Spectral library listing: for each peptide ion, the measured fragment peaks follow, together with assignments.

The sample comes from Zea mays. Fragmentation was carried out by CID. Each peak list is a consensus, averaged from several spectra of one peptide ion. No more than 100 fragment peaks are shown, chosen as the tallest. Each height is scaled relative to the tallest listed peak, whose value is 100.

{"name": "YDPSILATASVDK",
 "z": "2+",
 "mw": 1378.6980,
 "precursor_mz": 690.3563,
 "peaks": {"262.133": [6, "y2"], "279.093": [9, "b2"], "329.177": 7, "329.212": 8, "340.203": 6, "349.168": 6, "358.138": [8, "b3-18"], "376.140": [7, "b3"], "384.184": 7, "385.199": 12, "411.246": 7, "412.264": 8, "436.200": 8, "445.161": [14, "b4-18"], "448.234": [12, "y4"], "454.750": 8, "477.248": 6, "482.297": [7, "int(PSILA)"], "497.766": 6, "498.283": 6, "501.264": [6, "y5-18"], "503.267": 6, "512.226": 11, "513.932": 14, "514.332": 6, "525.227": 7, "541.327": 7, "542.298": [12, "y11-18^2+"], "545.286": 8, "551.304": [100, "y11^2+"], "555.339": 7, "558.247": [17, "b5-18"], "576.261": [11, "b5"], "578.808": 31, "579.804": 6, "599.256": 19, "607.813": 12, "609.315": 8, "609.387": 7, "610.330": 6, "617.321": 5, "617.666": 11, "620.317": [31, "y6"], "624.294": 6, "624.315": 7, "654.378": 9, "654.398": 9, "663.859": 11, "670.372": 13, "673.984": 6, "676.276": 6, "681.848": 7, "682.362": 13, "693.394": 8, "710.415": 8, "727.322": 20, "737.384": 19, "751.374": 6, "769.891": 10, "770.401": 30, "784.409": 12, "792.395": 5, "793.383": 6, "804.434": [83, "y8"], "806.453": 10, "807.433": 19, "820.427": 11, "820.914": 10, "826.370": 11, "840.319": 7, "840.400": 51, "851.464": 12, "866.462": 6, "873.130": 7, "877.960": 6, "880.483": 6, "890.476": 6, "891.429": 6, "908.488": 15, "914.936": 5, "917.519": [46, "y9"], "925.492": 6, "926.490": 7, "932.460": [7, "b9"], "953.398": 8, "953.483": 17, "976.515": 7, "994.543": 34, "995.544": 34, "1004.556": [24, "y10"], "1006.509": 6, "1024.524": 35, "1101.602": [43, "y11"], "1124.596": 9, "1180.615": 15, "1181.602": 12, "1194.632": 8, "1195.594": 9, "1195.664": 7, "1216.630": [8, "y12"]}}
Confidence in the match: 0.99

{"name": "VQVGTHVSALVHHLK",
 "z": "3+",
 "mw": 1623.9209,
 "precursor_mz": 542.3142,
 "peaks": {"223.147": 7, "228.127": 12, "251.145": 15, "252.104": 7, "276.149": 6, "389.229": 8, "397.251": [26, "y3"], "482.229": 11, "484.319": 6, "492.755": 21, "501.271": 7, "503.610": 18, "506.223": 9, "509.282": [13, "y14^3+"], "520.261": 8, "531.324": 13, "534.308": [20, "y4"], "548.797": 5, "552.285": 8, "555.801": 6, "569.801": 7, "570.826": [22, "y10^2+"], "575.303": 6, "585.297": 8, "605.290": 10, "607.317": 8, "622.323": [17, "b6"], "625.306": 14, "626.319": 17, "626.344": 12, "641.356": 11, "645.340": 13, "646.351": 21, "649.863": [38, "y12^2+"], "652.334": 13, "662.331": 16, "670.833": 6, "673.312": 11, "681.855": 9, "684.295": 12, "685.304": 16, "686.297": 6, "690.383": 10, "690.874": 10, "691.400": 10, "693.327": 9, "699.395": [83, "y13^2+"], "699.896": [86, "y13^2+ iso1"], "706.342": 20, "737.282": 7, "746.401": 10, "746.458": [14, "y6"], "754.420": [17, "y14-18^2+"], "754.909": [35, "y14-17^2+"], "760.389": 23, "761.374": 39, "762.368": 16, "763.424": [17, "y14^2+"], "763.929": [26, "y14^2+ iso1"], "770.882": 6, "782.395": 6, "785.408": 9, "817.497": [11, "y7"], "830.393": 9, "836.412": 13, "847.403": 51, "848.405": 100, "852.471": 6, "857.490": 9, "875.439": 13, "904.526": [56, "y8"], "925.429": 5, "1001.531": 14, "1003.597": [20, "y9"], "1112.561": 5}}
Confidence in the match: 0.99

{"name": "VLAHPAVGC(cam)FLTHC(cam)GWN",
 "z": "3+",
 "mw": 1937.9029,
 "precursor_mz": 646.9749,
 "peaks": {"223.101": 10, "233.162": 14, "421.247": [21, "b4"], "439.235": 15, "540.909": 12, "564.586": 24, "589.339": [15, "b6"], "592.319": 31, "593.950": 11, "641.294": [14, "precursor-17^3+"], "644.355": 7, "673.248": [17, "y5"], "688.401": [32, "b7"], "688.795": 42, "702.359": [15, "b13^2+"], "705.406": 19, "745.429": [38, "b8"], "755.329": 5, "757.262": [15, "y6-17"], "758.264": 17, "760.822": 9, "765.874": 11, "768.874": 8, "774.289": [55, "y6"], "775.283": [34, "y6 iso1"], "782.374": [25, "b14^2+"], "791.397": 17, "792.398": 23, "810.877": [56, "b15^2+"], "814.452": 23, "829.347": 10, "839.380": 12, "839.902": 12, "840.911": 78, "841.417": 100, "855.361": [17, "y15-17^2+"], "863.865": [7, "y15^2+"], "870.343": [18, "y7-17"], "874.393": 14, "877.356": 8, "877.460": [7, "a9"], "882.426": 13, "887.371": [51, "y7"], "889.358": 17, "889.923": 49, "896.911": 14, "897.448": 20, "897.898": 6, "903.919": [83, "b16^2+"], "905.451": [65, "b9"], "913.409": 18, "1017.411": [11, "y8-17"], "1034.441": [25, "y8"], "1052.523": [32, "b10"], "1053.510": [14, "b10 iso1"], "1194.471": [5, "y9"], "1377.593": 5}}
Confidence in the match: 0.99

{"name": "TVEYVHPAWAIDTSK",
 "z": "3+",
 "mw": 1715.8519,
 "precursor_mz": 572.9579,
 "peaks": {"335.186": [8, "y3"], "401.194": [3, "int(AIDT)"], "450.211": [11, "y4"], "511.225": 12, "529.232": [35, "int(EYVH)"], "563.280": [22, "y10^2+"], "587.264": 6, "613.325": 10, "634.334": [13, "y6"], "685.835": [6, "y12-17^2+"], "688.848": 12, "694.346": [19, "y12^2+"], "698.334": 13, "729.350": [7, "b6"], "731.366": 4, "750.361": [34, "y13-17^2+"], "755.365": 12, "758.863": [100, "y13^2+"], "769.405": 5, "808.892": 10, "812.421": 7, "820.411": [12, "y7"], "891.446": [13, "y8"], "904.428": 6, "954.442": 5, "988.497": [56, "y9"], "1049.508": 5, "1107.532": [2, "y10-18"], "1125.554": [9, "y10"]}}
Confidence in the match: 0.99